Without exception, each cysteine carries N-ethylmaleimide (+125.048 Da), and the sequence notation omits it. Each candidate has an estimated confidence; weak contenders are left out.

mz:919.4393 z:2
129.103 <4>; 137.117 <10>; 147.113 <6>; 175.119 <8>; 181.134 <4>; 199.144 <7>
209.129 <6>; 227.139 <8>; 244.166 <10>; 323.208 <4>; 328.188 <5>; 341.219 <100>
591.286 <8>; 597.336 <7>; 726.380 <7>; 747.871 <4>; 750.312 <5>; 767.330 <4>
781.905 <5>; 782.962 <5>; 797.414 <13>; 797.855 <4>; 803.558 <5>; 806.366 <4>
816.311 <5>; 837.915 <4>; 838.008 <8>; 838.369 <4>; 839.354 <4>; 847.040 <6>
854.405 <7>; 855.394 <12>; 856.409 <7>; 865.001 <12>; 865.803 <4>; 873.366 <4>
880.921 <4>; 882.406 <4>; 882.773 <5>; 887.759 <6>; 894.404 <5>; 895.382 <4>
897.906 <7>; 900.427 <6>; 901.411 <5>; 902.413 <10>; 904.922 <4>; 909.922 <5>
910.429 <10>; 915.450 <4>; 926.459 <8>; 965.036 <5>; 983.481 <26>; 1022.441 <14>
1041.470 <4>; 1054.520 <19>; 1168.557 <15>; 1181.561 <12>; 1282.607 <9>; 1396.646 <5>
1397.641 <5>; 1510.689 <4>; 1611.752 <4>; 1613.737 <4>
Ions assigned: 129.10 -> y1-18, 147.11 -> y1, 199.14 -> a2, 209.13 -> b2-18, 227.14 -> b2, 244.17 -> y2, 323.21 -> y3-18, 328.19 -> b3, 341.22 -> y3, 597.34 -> y5, 726.38 -> y6, 767.33 -> b7-17, 797.41 -> y7, 797.86 -> y15-17^2, 806.37 -> y15^2, 838.37 -> b8-17, 854.41 -> y16-17^2, 855.39 -> b8, 894.40 -> b9-18, 910.43 -> precursor-18^2, 926.46 -> y8, 983.48 -> y9, 1041.47 -> b10, 1054.52 -> y10, 1168.56 -> y11, 1282.61 -> y12, 1396.65 -> y13, 1397.64 -> y13 iso1, 1510.69 -> y14, 1611.75 -> y15
Match: (ac)-ALTNNNNAGEAEQQPPK
Certainty: favoured, 70%
Competing matches: other, outside chance, 30%
Observed mass: 1836.864 Da

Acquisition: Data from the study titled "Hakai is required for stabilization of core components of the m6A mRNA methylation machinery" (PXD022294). The material is from Drosophila melanogaster. Sample details: strain: S2R+; material: cells; silac mix: Hakai knockdown (heavy) vs lacZ control knockdown (light), forward. Digest: trypsin. Mass spectrometer Q Exactive Plus, fragmentation HCD.